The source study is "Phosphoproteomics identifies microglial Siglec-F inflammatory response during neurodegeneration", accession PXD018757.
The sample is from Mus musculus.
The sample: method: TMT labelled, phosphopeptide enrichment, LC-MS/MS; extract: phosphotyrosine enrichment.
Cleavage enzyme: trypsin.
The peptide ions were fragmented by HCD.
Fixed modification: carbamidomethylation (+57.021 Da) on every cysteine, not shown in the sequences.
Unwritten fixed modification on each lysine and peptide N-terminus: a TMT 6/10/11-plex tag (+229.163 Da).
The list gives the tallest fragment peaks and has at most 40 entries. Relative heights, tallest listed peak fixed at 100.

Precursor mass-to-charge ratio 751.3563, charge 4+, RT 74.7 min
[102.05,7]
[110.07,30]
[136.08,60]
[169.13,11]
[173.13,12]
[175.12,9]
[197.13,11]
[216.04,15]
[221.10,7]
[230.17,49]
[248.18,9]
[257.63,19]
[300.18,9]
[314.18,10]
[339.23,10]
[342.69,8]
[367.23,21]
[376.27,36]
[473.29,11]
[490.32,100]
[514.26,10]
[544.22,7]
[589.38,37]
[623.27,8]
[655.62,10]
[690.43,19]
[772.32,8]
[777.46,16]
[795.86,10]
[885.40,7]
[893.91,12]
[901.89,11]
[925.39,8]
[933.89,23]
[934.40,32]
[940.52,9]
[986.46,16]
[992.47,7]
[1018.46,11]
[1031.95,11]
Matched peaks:
y1 376.27
y2 490.32
y3 589.38
y4 690.43
y5 777.46
y6 940.52
b1 367.23
b2 514.26
b2^2+ 257.63
b3^2+ 314.18
b4^2+ 342.69
b10^2+ 772.32
b13^2+ 933.89
b15^2+ 1031.95
y2-NH3 473.29
b13-NH3^2+ 925.39
a1 339.23
int PV-CO 169.13
int PV 197.13
E immonium 102.05
H immonium 110.07
Y immonium 136.08
Y(ph) immonium 216.04
cleaved tag 230.17
b13^2+ isotope 934.40
Peptide call: HM(ox)LGEDDY(ph)TRPPEPVYSTVNK (confidence 0.85)
Mass error: -11.2 ppm | Intensity explained: 80% | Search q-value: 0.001 | From protein: Disks large homolog 2 (Dlg2, Q91XM9) | Protein positions: 333-353 | Taxon: Mus musculus